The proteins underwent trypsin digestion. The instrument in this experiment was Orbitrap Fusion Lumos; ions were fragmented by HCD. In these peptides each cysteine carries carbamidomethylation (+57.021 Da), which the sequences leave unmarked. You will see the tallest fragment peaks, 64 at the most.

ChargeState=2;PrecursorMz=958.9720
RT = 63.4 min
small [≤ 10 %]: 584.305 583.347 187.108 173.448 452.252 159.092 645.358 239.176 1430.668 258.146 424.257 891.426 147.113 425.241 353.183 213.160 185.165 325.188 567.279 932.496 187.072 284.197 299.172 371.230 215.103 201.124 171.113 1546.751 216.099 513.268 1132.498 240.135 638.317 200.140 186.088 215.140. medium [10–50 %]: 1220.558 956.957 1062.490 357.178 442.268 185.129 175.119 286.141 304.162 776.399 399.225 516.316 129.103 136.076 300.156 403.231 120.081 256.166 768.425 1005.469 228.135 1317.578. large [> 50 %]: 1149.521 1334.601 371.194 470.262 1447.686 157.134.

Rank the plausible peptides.
AIADVINASGNDMELVER [99%]

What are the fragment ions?
mz,ion
1149.521,y10
1334.601,y12
371.194,b4
470.262,b5
1447.686,y13
157.134,a2
1220.558,y11
1062.490,y9
442.268,a5
185.129,b2
175.119,y1
286.141,int ADV
304.162,y2
776.399,y6
399.225,int IADV
516.316,y4
300.156,int IAD
403.231,y3
256.166,b3
768.425,b8
1005.469,y8
228.135,int IN
1317.578,y12-17
583.347,b6
187.108,int DV-28
452.252,b5-18
645.358,y5
1430.668,y13-17
891.426,y7
353.183,b4-18
213.160,int VI
185.165,int VI-28
187.072,int AD
299.172,int INA
215.103,int DV
1546.751,y14
216.099,int ASG
1132.498,y10-17
200.140,int IN-28
186.088,int NA

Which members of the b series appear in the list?
b2, b3, b4, b5, b6 and b8.

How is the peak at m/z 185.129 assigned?
The m/z 185.129 peak is b2, meaning the first 2 residues (AI), charge 1+.

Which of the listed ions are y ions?
y1, y2, y3, y4, y5, y6, y7, y8, y9, y10, y11, y12, y13 and y14.